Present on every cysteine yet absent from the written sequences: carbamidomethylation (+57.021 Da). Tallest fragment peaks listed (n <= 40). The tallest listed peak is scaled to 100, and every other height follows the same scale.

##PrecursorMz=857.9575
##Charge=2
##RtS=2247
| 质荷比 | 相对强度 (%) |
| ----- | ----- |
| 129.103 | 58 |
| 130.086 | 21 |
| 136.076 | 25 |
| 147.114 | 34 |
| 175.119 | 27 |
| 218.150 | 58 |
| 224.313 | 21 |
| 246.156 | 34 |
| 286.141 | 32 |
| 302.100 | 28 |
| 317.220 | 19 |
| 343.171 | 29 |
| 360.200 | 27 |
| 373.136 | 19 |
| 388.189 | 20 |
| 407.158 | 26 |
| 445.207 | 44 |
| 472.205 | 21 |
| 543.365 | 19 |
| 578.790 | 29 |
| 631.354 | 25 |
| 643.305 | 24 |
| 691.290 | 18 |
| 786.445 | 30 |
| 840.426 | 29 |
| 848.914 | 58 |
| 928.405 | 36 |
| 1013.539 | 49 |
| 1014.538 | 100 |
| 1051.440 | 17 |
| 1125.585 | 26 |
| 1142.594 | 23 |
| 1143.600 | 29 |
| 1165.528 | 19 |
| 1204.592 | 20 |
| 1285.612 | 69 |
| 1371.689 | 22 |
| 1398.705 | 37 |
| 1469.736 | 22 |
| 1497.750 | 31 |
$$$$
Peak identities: none
Assignment: unassigned

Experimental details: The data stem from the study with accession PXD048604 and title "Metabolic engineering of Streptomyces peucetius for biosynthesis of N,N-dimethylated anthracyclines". The sample originates from Streptomyces peucetius subsp. caesius. The protein sample was treated with trypsin for digestion. Note that the data were acquired on Q Exactive HF with HCD fragmentation.